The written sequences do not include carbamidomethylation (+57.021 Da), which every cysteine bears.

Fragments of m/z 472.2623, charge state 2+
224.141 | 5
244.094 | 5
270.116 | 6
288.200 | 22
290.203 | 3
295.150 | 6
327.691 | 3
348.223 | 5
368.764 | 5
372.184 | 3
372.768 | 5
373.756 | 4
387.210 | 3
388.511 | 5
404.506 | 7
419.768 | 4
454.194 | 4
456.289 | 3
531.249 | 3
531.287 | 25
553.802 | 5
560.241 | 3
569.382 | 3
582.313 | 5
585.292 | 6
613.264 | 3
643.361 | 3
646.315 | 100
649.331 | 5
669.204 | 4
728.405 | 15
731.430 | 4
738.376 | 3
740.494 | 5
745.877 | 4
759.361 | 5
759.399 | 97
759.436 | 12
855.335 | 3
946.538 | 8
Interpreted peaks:
244.09  int(DGA)
288.20  y2
531.29  y5
646.32  y6
759.40  y7
Call: AILDGADLR
Posterior probability: 98%
Chemical formula: C40H70N12O14
Theoretical neutral mass: 942.5134 Da
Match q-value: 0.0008
Observed mass: 942.510 Da
Cleavage: one end was not made by the enzyme

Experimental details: The sample was taken from Caulobacter vibrioides NA1000. Conditions of this sample: strain: NA1000; medium: PYE. Protein digestion was performed with trypsin. Source instrument: timsTOF Pro.